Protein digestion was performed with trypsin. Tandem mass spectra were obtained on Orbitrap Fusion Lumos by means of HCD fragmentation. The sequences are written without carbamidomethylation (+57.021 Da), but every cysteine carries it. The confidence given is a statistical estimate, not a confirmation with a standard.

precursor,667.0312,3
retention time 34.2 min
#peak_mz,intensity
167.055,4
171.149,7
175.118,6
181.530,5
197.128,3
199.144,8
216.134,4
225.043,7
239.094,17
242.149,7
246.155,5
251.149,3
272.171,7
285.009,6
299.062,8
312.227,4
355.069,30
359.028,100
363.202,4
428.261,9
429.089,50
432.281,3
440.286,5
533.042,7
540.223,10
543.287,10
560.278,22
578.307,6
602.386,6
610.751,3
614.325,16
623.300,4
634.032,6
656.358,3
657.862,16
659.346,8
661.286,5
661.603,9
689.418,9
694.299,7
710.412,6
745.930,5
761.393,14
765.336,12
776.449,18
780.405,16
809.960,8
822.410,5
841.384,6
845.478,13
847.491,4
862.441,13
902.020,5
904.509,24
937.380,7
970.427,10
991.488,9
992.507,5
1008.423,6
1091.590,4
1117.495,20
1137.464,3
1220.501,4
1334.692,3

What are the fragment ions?
171.149 = a2 | 199.144 = b2 | 312.227 = b3 | 432.281 = y4 | 440.286 = b4 | 602.386 = y6 | 689.418 = y7 | 776.449 = y8 | 780.405 = y17++ | 847.491 = y9 | 904.509 = y10 | 1334.692 = y15

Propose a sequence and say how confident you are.
VVLQPQAGSSQGASSGLSVVK
Probability correct: 99%
Likely co-fragmented peptide: HLCEPGADGAETFADGVPR (3+, m/z 666.97): 175.118 = y1 | 251.149 = b2 | 272.171 = y2 | 428.261 = y4 | 540.223 = b4 | 543.287 = y5 | 614.325 = y6 | 694.299 = b6 | 761.393 = y7 | 765.336 = b7 | 862.441 = y8 | 937.380 = b9 | 991.488 = y9 | 1008.423 = b10 | 1137.464 = b11